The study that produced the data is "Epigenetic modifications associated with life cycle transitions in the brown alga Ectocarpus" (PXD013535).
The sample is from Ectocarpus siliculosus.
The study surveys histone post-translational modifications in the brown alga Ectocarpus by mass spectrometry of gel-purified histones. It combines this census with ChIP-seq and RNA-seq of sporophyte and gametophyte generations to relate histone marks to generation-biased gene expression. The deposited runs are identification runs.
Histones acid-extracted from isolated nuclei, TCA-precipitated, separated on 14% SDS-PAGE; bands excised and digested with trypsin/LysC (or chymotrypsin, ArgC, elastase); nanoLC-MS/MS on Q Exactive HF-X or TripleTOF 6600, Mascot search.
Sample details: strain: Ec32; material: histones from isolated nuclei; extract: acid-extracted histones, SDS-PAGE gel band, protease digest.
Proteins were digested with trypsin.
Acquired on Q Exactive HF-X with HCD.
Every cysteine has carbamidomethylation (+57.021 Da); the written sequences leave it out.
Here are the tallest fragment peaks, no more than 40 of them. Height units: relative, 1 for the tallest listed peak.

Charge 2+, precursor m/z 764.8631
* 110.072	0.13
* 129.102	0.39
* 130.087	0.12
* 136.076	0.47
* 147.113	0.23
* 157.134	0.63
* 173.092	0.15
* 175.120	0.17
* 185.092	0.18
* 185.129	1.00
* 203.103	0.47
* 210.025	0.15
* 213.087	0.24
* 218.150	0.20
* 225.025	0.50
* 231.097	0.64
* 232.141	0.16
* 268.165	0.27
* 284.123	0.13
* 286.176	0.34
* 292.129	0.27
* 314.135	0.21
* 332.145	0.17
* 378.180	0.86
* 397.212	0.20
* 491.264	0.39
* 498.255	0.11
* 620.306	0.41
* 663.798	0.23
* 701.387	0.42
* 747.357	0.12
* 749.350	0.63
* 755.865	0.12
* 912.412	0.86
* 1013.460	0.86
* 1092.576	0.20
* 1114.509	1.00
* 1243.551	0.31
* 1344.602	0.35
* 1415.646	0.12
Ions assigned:
* 129.102 = y1-H2O
* 130.087 = y1-NH3
* 136.076 = immonium Y
* 147.113 = y1
* 157.134 = a2
* 173.092 = internal AT
* 185.092 = internal TT-H2O
* 185.129 = b2
* 203.103 = internal TT
* 213.087 = internal TE-H2O
* 218.150 = y2
* 231.097 = internal TE
* 268.165 = b3-H2O
* 286.176 = b3
* 314.135 = internal TET-H2O
* 332.145 = internal TET
* 378.180 = y3
* 397.212 = b4-H2O
* 491.264 = y4
* 498.255 = b5-H2O
* 620.306 = y5
* 663.798 = y11-H2O++
* 749.350 = y6
* 755.865 = precursor-H2O++
* 912.412 = y7
* 1013.460 = y8
* 1114.509 = y9
* 1243.551 = y10
* 1344.602 = y11
* 1415.646 = y12
Suggested sequence: LATETTYEEICAK (confidence 99%)
PTMs: only the fixed ones | Precursor error: -0.7 ppm | Bond coverage: 12 of 12 | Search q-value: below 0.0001 | Protein: Glyceraldehyde 3-phosphate dehydrogenase alternative name: imm downregulated 12 (GAP, D7FMT2) | Protein positions: 226-238 | Organism: Ectocarpus siliculosus | Measured neutral mass: 1527.712 Da | Order taken from the database: none